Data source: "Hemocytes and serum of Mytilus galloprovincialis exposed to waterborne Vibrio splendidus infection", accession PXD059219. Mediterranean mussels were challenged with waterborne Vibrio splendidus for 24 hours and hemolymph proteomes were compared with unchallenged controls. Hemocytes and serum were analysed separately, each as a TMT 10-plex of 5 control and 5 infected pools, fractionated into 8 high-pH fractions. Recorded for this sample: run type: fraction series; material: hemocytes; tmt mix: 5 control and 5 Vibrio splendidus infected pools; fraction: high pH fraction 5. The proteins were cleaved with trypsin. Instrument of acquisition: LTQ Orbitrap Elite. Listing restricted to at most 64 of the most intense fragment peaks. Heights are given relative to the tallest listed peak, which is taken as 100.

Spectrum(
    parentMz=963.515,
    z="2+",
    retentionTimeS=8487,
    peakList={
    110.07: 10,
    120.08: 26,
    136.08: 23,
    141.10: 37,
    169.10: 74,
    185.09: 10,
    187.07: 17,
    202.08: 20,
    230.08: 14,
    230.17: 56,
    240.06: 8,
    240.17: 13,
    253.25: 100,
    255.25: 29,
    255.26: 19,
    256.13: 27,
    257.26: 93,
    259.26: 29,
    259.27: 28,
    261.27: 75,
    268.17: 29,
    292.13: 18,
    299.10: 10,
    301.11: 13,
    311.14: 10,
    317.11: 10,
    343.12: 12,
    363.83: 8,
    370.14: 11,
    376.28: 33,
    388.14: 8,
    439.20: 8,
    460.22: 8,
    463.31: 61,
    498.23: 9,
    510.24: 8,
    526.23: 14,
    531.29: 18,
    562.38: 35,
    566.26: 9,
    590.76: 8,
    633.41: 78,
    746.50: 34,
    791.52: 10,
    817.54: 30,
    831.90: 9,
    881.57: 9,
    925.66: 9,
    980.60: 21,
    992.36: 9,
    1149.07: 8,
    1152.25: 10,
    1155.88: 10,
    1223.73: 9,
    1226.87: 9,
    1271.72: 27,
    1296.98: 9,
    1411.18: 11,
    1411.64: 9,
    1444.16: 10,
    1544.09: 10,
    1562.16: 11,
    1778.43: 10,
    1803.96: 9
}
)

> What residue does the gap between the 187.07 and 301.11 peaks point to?
With a residue mass of 114.04, asparagine (N) matches the gap of 114.04.

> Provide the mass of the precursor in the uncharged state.
1925.015 Da, calculated as (m/z − 1.00728) × 2.

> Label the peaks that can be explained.
y1 (376.28); y2 (463.31); y3 (562.38); y4 (633.41); y5 (746.50); y6 (817.54); y7 (980.60); y10 (1271.72); b2 (187.07); b3 (301.11); b4 (388.14); b4-H2O (370.14); int(SPA) (256.13); int(PAV) (268.17); int(SGF) (292.13); int(DNS-H2O) (299.10); int(DNS) (317.11); int(GFYA) (439.20); F immonium (120.08); Y immonium (136.08); whole tag (230.17)

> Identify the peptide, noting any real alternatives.
ADNSPAVSGFYAIAVSK(tmt) - 99%

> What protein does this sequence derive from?
Uncharacterized protein (MGAL_10B068679, A0A8B6CG35), residues 36 to 52.

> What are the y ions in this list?
y1, y2, y3, y4, y5, y6, y7 and y10.

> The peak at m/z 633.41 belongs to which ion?
The annotation at m/z 633.41 is y4, which stands for the last 4 residues (AVSK), charge 1+.